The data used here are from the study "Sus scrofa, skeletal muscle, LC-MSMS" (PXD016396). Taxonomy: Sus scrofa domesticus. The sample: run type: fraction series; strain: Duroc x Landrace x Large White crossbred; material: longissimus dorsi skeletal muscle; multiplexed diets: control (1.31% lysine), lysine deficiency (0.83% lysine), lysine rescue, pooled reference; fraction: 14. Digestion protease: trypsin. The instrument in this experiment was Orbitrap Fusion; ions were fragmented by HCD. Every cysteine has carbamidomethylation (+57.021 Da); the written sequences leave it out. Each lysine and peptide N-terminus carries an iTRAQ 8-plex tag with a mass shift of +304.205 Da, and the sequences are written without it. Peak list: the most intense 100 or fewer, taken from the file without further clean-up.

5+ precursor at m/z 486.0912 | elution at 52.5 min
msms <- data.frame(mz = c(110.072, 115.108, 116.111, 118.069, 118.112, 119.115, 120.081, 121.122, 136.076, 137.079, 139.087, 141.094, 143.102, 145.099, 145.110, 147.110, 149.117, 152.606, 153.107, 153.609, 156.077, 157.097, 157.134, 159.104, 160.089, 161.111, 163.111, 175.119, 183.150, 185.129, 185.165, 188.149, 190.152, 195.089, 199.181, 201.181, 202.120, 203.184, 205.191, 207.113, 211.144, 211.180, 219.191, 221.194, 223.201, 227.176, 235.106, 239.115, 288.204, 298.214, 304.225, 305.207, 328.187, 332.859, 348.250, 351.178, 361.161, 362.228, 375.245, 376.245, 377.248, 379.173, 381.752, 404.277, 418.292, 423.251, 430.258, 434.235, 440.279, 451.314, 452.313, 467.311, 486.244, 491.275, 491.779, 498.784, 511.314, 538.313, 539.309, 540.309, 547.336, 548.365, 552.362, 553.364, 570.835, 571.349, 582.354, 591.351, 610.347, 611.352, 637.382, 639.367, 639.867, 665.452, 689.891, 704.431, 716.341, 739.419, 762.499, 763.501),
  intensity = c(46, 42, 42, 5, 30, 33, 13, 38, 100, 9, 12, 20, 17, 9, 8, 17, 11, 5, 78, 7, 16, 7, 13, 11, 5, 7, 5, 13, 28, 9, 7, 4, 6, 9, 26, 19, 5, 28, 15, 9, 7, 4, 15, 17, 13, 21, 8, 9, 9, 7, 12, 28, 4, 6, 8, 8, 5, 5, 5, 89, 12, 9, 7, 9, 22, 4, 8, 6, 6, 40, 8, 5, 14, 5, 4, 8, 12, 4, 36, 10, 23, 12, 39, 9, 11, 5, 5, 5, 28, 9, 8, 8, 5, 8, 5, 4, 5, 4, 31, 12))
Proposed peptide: AYAILLVTHGPSHPITK, 99%
PTMs: only the fixed ones | Chemical formula: C99[13C]14H184N28[15N]2O28 | Calculated monoisotopic mass: 2425.4307 Da | Intensity explained: 49% | Stretches of unproven order: G10-H13
Fragment assignments:
| m/z | ion |
|---|---|
| 451.314 | y1 |
| 552.362 | y2 |
| 665.452 | y3 |
| 762.499 | y4 |
| 381.752 | y4^2 |
| 570.835 | y8^2 |
| 639.367 | y9^2 |
| 689.891 | y10^2 |
| 739.419 | y11^2 |
| 376.245 | b1 |
| 539.309 | b2 |
| 610.347 | b3 |
| 348.250 | a1 |
| 511.314 | a2 |
| 582.354 | a3 |
| 379.173 | internal HGPS |
| 110.072 | H immonium |
| 136.076 | Y immonium |
| 115.108 | reporter |
| 116.111 | reporter |
| 118.112 | reporter |
| 119.115 | reporter |
| 121.122 | reporter |
| 137.079 | Y immonium M+1 |
| 377.248 | b1 M+1 |
| 452.313 | y1 M+1 |
| 540.309 | b2 M+1 |
| 553.364 | y2 M+1 |
| 611.352 | b3 M+1 |
| 639.867 | y9^2 M+1 |
| 763.501 | y4 M+1 |